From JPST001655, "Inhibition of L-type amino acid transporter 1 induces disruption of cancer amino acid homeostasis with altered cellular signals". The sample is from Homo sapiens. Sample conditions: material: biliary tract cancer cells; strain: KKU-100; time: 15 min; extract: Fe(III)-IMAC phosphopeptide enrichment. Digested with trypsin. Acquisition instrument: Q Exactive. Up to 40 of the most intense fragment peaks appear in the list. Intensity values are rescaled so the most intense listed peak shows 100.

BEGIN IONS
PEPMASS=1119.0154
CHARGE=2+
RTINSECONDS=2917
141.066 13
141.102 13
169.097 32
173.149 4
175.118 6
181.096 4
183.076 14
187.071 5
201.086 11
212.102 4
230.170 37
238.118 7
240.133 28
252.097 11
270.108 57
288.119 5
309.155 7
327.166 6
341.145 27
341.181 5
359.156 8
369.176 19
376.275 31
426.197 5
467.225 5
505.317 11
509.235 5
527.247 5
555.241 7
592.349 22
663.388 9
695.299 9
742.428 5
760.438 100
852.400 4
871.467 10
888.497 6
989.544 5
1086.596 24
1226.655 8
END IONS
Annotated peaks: y1 +K[TMT6plex] (376.275) | y2 +E (505.317) | y3 +S (592.349) | y4 +A (663.388) | y5 +P (760.438) | y6 +Q (888.497) | y7 +T (989.544) | y8 +P (1086.596) | b2 +[Acetyl]-SA (201.086) | b3 +S (288.119) | b4 +A (359.156) | b6 +PA (527.247) | y5-H2O (742.428) | y6-NH3 (871.467) | y10-H3PO4 (1226.655) | b2-H2O (183.076) | b3-H2O (270.108) | b4-H2O (341.145) | b6-H2O (509.235) | int AP-CO (141.102) | int AP (169.097) | int EG (187.071) | int APA (240.133) | int PTQ-H2O (309.155) | int PTQ (327.166) | int PAAE (369.176) | int PAAEG (426.197) | int PAAEGE (555.241) | cleaved tag (230.170)
Match: [Acetyl]-SASAPAAEGEGT[Phospho]PTQPASEK[TMT6plex] 0.99
Mods: acetylation on the N-terminus, phosphorylation on T12 and a TMT 6/10/11-plex tag on K20
Molecular formula: C87[13C]4H147N23[15N]O39P
Calculated mass: 2236.0099 Da
Error: +2.8 ppm
Share of listed intensity explained: 88%
Bond coverage: 12 of 19
Protein: Protein DEK (DEK, P35659)
Residues: 2-21